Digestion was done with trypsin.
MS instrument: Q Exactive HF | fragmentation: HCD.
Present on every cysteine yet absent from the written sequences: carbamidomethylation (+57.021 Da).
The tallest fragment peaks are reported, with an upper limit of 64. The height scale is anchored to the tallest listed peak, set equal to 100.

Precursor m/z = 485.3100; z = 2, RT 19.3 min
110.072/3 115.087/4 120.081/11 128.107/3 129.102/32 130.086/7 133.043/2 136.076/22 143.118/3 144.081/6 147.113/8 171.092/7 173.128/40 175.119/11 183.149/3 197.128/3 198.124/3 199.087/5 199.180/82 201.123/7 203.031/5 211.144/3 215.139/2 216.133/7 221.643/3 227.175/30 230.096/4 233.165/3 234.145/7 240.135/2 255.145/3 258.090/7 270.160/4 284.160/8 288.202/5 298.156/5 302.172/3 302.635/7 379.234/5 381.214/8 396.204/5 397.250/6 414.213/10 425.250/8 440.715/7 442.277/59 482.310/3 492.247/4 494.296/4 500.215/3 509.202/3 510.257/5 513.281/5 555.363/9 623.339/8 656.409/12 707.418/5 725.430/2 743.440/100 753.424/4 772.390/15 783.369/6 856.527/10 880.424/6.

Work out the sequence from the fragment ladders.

For the precursor at m/z 485.3100 in charge state 2+, the neutral mass is 968.605 Da.

y ions in order from the C-terminus, measured from water plus a proton (19.018):
y1 175.119: +156.101 = R
y ion 442.277: +267.158 = a gap that this step does not resolve
y ion 555.363: +113.086 = L/I
y ion 656.409: +101.046 = T
y ion 743.440: +87.031 = S
y ion 856.527: +113.087 = L/I
Spacing between the final y ion and MH+: 113.09 = L/I

These steps get as far as LLSTL(267.158 Da)R, leaving the gaps open. Any L could be I.

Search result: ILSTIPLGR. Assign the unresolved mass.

- PLG: calculated 267.158, observed 267.158
Its calculated mass is 968.602 Da, and the precursor gives 968.605.

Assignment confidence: 99%
Fragment ions:
* 173.128 = LS-CO internal
* 175.119 = y1
* 183.149 = IP-CO internal
* 197.128 = TI-H2O internal
* 199.180 = a2
* 201.123 = LS internal
* 211.144 = IP internal
* 215.139 = TI internal
* 221.643 = y4 2+
* 227.175 = b2
* 284.160 = LST-H2O internal
* 302.172 = LST internal
* 425.250 = y4-NH3
* 442.277 = y4
* 555.363 = y5
* 656.409 = y6
* 725.430 = y7-H2O
* 743.440 = y7
* 856.527 = y8